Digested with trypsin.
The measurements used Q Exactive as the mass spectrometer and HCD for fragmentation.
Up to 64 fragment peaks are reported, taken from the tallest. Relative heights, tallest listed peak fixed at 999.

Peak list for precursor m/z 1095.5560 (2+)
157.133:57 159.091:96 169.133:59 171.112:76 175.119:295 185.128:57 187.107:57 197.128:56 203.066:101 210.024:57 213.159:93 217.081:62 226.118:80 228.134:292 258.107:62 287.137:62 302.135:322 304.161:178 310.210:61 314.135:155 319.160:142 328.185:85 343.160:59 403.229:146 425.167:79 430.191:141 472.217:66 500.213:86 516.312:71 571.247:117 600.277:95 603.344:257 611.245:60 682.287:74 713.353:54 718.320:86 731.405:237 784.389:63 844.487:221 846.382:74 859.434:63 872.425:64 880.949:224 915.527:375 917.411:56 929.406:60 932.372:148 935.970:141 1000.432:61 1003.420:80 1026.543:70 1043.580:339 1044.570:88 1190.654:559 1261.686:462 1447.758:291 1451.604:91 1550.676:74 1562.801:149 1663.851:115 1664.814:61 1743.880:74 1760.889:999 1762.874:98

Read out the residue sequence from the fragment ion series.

The precursor sits at m/z 1095.5560 with charge 2+, so the neutral mass is 2189.097 Da.

Reading from the C-terminal end, the y series starts at water plus a proton (19.018):
y1 175.119: +156.101 = R
y2 304.161: +129.042 = E
y3 403.229: +99.068 = V
y4 516.312: +113.083 = L/I
y5 603.344: +87.032 = S
y6 731.405: +128.061 = Q
y7 844.487: +113.082 = L/I
y8 915.527: +71.040 = A
y9 1043.580: +128.053 = Q
y10 1190.654: +147.074 = F
y11 1261.686: +71.032 = A
y12 1447.758: +186.072 = W
y13 1562.801: +115.043 = D
y14 1663.851: +101.050 = T
y15 1760.889: +97.038 = P
The whole peptide (MH+) lies 429.22 above the last y ion, matching unidentified residues

b ladder from the N-terminus, baseline proton = 1.007:
b2 203.066: +202.059 = a gap, perhaps A + M, or D + S
b3 302.135: +99.069 = V
b4 430.191: +128.056 = Q
b ion 929.406: +499.215 = unidentified residues
b ion 1000.432: +71.026 = A

These singly charged ions give only part of the sequence: [202.059]VQPTDWAFQALQSLVER. L = Leu or Ile.

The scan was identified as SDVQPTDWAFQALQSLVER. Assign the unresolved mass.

Gap 202.059 -> SD (202.059)
Total: 2189.075 Da calculated, 2189.097 Da from the precursor.

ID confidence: 0.90
What each peak is:
175.119 y1+ +R
304.161 y2+ +E
403.229 y3+ +V
516.312 y4+ +L
603.344 y5+ +S
731.405 y6+ +Q
844.487 y7+ +L
915.527 y8+ +A
1043.580 y9+ +Q
1190.654 y10+ +F
1261.686 y11+ +A
1447.758 y12+ +W
1562.801 y13+ +D
1663.851 y14+ +T
1760.889 y15+ +P
880.949 y15++
203.066 b2+ +SD
302.135 b3+ +V
430.191 b4+ +Q
929.406 b8+
1000.432 b9+ +A
287.137 y2-NH3+
1026.543 y9-NH3+
1743.880 y15-NH3+
935.970 y16-H2O++
157.133 int(AL-CO)
185.128 int(AL)
213.159 int(LV)
217.081 int(TD)
226.118 int(QP)
228.134 int(VQ)
314.135 int(PTD)
343.160 int(DVQ)
500.213 int(PTDW)
571.247 int(PTDWA)
718.320 int(PTDWAF)
159.091 imm W